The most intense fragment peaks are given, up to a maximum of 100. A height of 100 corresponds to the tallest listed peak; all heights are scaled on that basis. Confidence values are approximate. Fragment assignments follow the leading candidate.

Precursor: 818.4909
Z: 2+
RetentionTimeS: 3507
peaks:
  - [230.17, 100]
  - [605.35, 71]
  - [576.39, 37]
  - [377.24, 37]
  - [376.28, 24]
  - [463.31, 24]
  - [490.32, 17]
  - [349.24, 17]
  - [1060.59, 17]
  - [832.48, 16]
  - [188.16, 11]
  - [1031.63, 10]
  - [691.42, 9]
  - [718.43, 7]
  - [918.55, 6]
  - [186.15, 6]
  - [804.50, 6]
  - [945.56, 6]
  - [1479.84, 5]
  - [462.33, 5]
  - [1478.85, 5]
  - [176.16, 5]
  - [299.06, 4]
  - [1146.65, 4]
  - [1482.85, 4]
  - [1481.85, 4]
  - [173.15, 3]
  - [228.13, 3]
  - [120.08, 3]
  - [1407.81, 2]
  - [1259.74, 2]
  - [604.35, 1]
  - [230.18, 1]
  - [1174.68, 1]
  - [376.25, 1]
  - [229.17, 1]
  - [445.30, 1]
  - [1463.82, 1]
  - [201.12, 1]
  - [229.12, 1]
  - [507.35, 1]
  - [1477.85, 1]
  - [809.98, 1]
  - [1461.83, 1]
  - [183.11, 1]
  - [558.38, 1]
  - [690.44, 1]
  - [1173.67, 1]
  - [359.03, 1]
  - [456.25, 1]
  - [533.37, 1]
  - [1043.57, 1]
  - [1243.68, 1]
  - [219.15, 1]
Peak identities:
imm. F: 120.08
int LS-H2O: 183.11
int LS: 201.12
int LN: 228.13
int LD: 229.12
tag ion: 230.17
a1: 349.24
y1: 376.28
b1: 377.24
y2-H2O: 445.30
int LDLN: 456.25
a2: 462.33
y2: 463.31
b2: 490.32
y3-H2O: 558.38
y3: 576.39
b3: 605.35
a4: 690.44
y4: 691.42
b4: 718.43
y5: 804.50
precursor-NH3^2: 809.98
b5: 832.48
y6: 918.55
b6: 945.56
y7: 1031.63
b7-NH3: 1043.57
b7: 1060.59
y8: 1146.65
b8: 1173.67
b8 13C: 1174.68
b9-NH3: 1243.68
y9: 1259.74
ID: [TMT6plex]-FLDLNLDLSK[TMT6plex] - 99%
PTMs: a TMT 6/10/11-plex tag on the N-terminus and a TMT 6/10/11-plex tag on K10
Precursor error: +1.4 ppm
Intensity explained: 87%
Bonds covered: 9 of 9
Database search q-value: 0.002
From protein: NADH dehydrogenase [ubiquinone] flavoprotein 3, mitochondrial (Ndufv3, Q8BK30)
Measured neutral mass: 1634.967 Da
Peptide ends: one end was not made by the enzyme

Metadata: Species sampled: Mus musculus. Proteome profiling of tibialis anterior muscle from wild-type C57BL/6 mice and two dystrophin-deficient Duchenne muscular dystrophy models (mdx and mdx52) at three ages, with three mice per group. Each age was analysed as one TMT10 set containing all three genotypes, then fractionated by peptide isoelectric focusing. The sample: strain: C57BL/6 background; material: tibialis anterior muscle; health: mixed: healthy and Duchenne muscular dystrophy models; time: 80 weeks of age; multiplexed genotypes: wild type, mdx, mdx52 (3 mice each); fraction: IEF fraction 27. Proteolysis was carried out with trypsin. Instrument: Q Exactive, HCD.